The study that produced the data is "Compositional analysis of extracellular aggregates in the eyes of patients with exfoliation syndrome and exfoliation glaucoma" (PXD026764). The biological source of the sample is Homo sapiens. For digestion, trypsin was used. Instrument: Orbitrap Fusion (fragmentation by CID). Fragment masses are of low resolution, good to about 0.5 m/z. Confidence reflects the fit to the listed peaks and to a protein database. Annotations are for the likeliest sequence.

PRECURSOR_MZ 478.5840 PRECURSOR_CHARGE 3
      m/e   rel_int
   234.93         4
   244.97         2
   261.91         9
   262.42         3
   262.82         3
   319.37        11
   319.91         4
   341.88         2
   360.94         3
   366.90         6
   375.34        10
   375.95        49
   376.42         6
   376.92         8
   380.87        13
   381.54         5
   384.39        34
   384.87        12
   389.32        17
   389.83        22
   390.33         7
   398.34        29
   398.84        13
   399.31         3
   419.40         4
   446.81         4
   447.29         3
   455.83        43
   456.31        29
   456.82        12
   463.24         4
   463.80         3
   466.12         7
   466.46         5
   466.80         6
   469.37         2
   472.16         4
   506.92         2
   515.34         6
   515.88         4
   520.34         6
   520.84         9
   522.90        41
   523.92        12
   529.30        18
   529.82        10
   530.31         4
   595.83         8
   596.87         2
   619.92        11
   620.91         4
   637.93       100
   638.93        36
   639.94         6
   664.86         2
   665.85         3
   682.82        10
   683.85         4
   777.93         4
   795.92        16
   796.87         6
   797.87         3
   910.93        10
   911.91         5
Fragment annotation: 375.95 y1 +K[TMT6plex]; 522.90 y2 +F; 261.91 y2++; 637.93 y3 +D; 319.37 y3++; 419.40 y5++ +SI; 595.83 b5; 682.82 b6 +S; 341.88 b6++; 795.92 b7 +I; 398.34 b7++; 910.93 b8 +D; 455.83 b8++; 529.30 b9++ +F; 619.92 y3-H2O; 389.32 b7-H2O++; 520.84 b9-NH3++ or b9-H2O++; 523.92 y2 isotope; 596.87 b5 isotope; 638.93 y3 isotope; 683.85 b6 isotope; 796.87 b7 isotope; 911.91 b8 isotope
Plausible peptides:
1) SGHWQSIDFK[TMT6plex]	0.85
Chemical formula: C63[13C]4H97N16[15N]O18
Calculated mass: 1432.7302 Da
Precursor error: -0.0 ppm
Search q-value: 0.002
Protein match: Growth/differentiation factor 11 (GDF11, O95390)
Protein positions: 232-241
Protein's organism: Homo sapiens
Neutral mass: 1432.730 Da
Order not shown by the fragments: S1-Q5